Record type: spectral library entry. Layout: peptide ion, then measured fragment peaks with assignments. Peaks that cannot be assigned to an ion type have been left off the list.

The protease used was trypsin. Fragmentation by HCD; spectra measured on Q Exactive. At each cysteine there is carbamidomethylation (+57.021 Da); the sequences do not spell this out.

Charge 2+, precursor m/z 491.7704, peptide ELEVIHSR
peak 72.082 I=311 = immonium V
peak 84.045 I=196 = immonium E-H2O
peak 86.097 I=526 = immonium L/I
peak 102.055 I=568 = a1
peak 110.072 I=229 = immonium H
peak 112.087 I=38 = immonium R-NH3
peak 158.093 I=20 = y1-NH3
peak 175.119 I=280 = y1
peak 201.124 I=85 = internal-EV-CO
peak 215.139 I=1000 = a2
peak 223.155 I=20 = internal-IH-CO
peak 225.099 I=46 = internal-HS
peak 225.123 I=292 = b2-H2O
peak 229.118 I=64 = internal-EV
peak 243.134 I=256 = b2
peak 244.140 I=37 = y2-H2O
peak 245.124 I=27 = y2-NH3
peak 251.150 I=95 = internal-IH
peak 256.651 I=72 = y4++
peak 262.151 I=300 = y2
peak 306.185 I=64 = y5++
peak 342.202 I=21 = internal-LEV
peak 350.218 I=32 = internal-VIH
peak 354.166 I=224 = b3-H2O
peak 361.701 I=110 = y6-H2O++
peak 370.707 I=31 = y6++
peak 372.177 I=106 = b3
peak 381.200 I=38 = y3-H2O
peak 382.183 I=126 = y3-NH3
peak 399.210 I=681 = y3
peak 427.247 I=20 = y7++
peak 453.231 I=42 = b4-H2O
peak 479.263 I=26 = internal-EVIH
peak 494.283 I=33 = y4-H2O
peak 495.267 I=54 = y4-NH3
peak 512.294 I=696 = y4
peak 594.338 I=34 = y5-NH3
peak 611.363 I=468 = y5
peak 722.395 I=101 = y6-H2O
peak 723.382 I=59 = y6-NH3
peak 740.405 I=590 = y6
Est. probability: 99%

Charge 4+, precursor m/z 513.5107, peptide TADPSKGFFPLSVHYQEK
peak 145.097 I=916 = a2
peak 147.113 I=232 = y1
peak 155.082 I=72 = b2-H2O
peak 157.097 I=102 = internal-PS-CO
peak 173.093 I=298 = b2
peak 183.149 I=238 = internal-PL-CO
peak 185.092 I=202 = internal-PS
peak 201.125 I=80 = internal-LS
peak 211.144 I=98 = internal-PL
peak 216.135 I=183 = internal-SK
peak 270.110 I=118 = b3-H2O
peak 276.156 I=64 = y2
peak 288.118 I=88 = b3
peak 301.129 I=108 = internal-HY
peak 313.187 I=67 = internal-PSK
peak 324.168 I=93 = internal-SVH
peak 352.672 I=151 = y5++
peak 386.205 I=94 = y3-H2O
peak 387.188 I=89 = y3-NH3
peak 550.792 I=170 = y9++
peak 558.235 I=70 = internal-HYQE
peak 567.278 I=268 = y4
peak 588.644 I=119 = y15+++
peak 664.343 I=151 = internal-PSKGFF
peak 704.336 I=351 = y5
peak 726.367 I=1000 = y12++
peak 790.418 I=77 = y13++
peak 803.406 I=95 = y6
peak 890.436 I=418 = y7
peak 1003.522 I=135 = y8
peak 1100.571 I=281 = y9
Est. probability: 99%

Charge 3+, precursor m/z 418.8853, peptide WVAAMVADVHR
peak 88.040 I=93 = immonium D
peak 104.053 I=842 = immonium M
peak 110.071 I=233 = immonium H
peak 115.087 I=173 = internal-AA-CO
peak 143.081 I=175 = internal-AA
peak 143.118 I=412 = internal-VA-CO
peak 159.091 I=901 = immonium W
peak 171.112 I=308 = internal-VA
peak 175.089 I=86 = internal-AM-CO
peak 175.119 I=843 = y1
peak 203.085 I=119 = internal-AM
peak 237.133 I=102 = internal-VH
peak 242.150 I=144 = internal-VAA
peak 258.160 I=631 = a2
peak 274.121 I=171 = internal-AAM
peak 295.151 I=113 = y2-NH3
peak 312.176 I=292 = y2
peak 357.192 I=117 = b3
peak 373.192 I=94 = internal-VAAM
peak 394.217 I=89 = y3-NH3
peak 411.245 I=671 = y3
peak 509.248 I=93 = y4-NH3
peak 526.273 I=493 = y4
peak 597.310 I=1000 = y5
peak 696.379 I=678 = y6
peak 827.411 I=146 = y7
peak 898.447 I=118 = y8
Est. probability: 99%